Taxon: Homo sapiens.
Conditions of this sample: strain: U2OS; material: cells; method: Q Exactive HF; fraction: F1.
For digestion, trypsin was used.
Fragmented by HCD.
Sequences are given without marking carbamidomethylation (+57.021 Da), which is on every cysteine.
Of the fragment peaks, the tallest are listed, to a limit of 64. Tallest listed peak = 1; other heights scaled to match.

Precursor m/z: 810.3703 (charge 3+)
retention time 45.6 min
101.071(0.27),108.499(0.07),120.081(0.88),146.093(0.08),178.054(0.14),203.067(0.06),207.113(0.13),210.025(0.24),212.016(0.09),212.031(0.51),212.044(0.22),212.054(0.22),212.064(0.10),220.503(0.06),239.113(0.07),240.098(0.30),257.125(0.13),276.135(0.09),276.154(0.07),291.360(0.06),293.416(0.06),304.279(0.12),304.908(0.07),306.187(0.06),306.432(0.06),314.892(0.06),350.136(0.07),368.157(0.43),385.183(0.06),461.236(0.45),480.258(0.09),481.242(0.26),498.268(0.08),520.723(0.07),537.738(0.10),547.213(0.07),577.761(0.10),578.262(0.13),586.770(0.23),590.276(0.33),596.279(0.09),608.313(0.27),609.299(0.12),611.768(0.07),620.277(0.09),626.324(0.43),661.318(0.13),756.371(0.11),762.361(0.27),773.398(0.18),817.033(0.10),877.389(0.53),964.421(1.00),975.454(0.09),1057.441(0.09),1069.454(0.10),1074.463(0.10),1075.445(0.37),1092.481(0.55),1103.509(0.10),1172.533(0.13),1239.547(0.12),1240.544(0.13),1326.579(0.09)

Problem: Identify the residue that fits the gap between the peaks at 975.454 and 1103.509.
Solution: Taking the difference yields 128.055, in agreement with glutamine (Q), residue mass 128.059.

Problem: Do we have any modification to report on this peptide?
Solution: Negative.

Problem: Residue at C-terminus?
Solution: Lysine, K.

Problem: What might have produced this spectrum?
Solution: QQQLQFSDQSFQSDTAEGQEK - 99%

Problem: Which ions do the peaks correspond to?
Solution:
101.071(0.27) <a1>,108.499(0.07) <n/a>,120.081(0.88) <F immonium>,146.093(0.08) <n/a>,178.054(0.14) <n/a>,203.067(0.06) <internal SD>,207.113(0.13) <n/a>,210.025(0.24) <n/a>,212.016(0.09) <n/a>,212.031(0.51) <n/a>,212.044(0.22) <n/a>,212.054(0.22) <n/a>,212.064(0.10) <n/a>,220.503(0.06) <n/a>,239.113(0.07) <b2-H2O>,240.098(0.30) <b2-NH3>,257.125(0.13) <b2>,276.135(0.09) <internal QF>,276.154(0.07) <y2>,291.360(0.06) <n/a>,293.416(0.06) <n/a>,304.279(0.12) <n/a>,304.908(0.07) <n/a>,306.187(0.06) <n/a>,306.432(0.06) <n/a>,314.892(0.06) <n/a>,350.136(0.07) <internal FSD>,368.157(0.43) <b3-NH3>,385.183(0.06) <b3>,461.236(0.45) <y4>,480.258(0.09) <b4-H2O>,481.242(0.26) <b4-NH3>,498.268(0.08) <b4>,520.723(0.07) <n/a>,537.738(0.10) <y10-H2O²⁺>,547.213(0.07) <n/a>,577.761(0.10) <n/a>,578.262(0.13) <n/a>,586.770(0.23) <n/a>,590.276(0.33) <y5>,596.279(0.09) <n/a>,608.313(0.27) <b5-H2O>,609.299(0.12) <b5-NH3>,611.768(0.07) <y11-NH3²⁺>,620.277(0.09) <y11²⁺>,626.324(0.43) <b5>,661.318(0.13) <y6>,756.371(0.11) <b6-NH3>,762.361(0.27) <y7>,773.398(0.18) <b6>,817.033(0.10) <n/a>,877.389(0.53) <y8>,964.421(1.00) <y9>,975.454(0.09) <b8>,1057.441(0.09) <n/a>,1069.454(0.10) <n/a>,1074.463(0.10) <y10-H2O>,1075.445(0.37) <y10-NH3>,1092.481(0.55) <y10>,1103.509(0.10) <b9>,1172.533(0.13) <b10-H2O>,1239.547(0.12) <y11>,1240.544(0.13) <y11 iso1>,1326.579(0.09) <y12>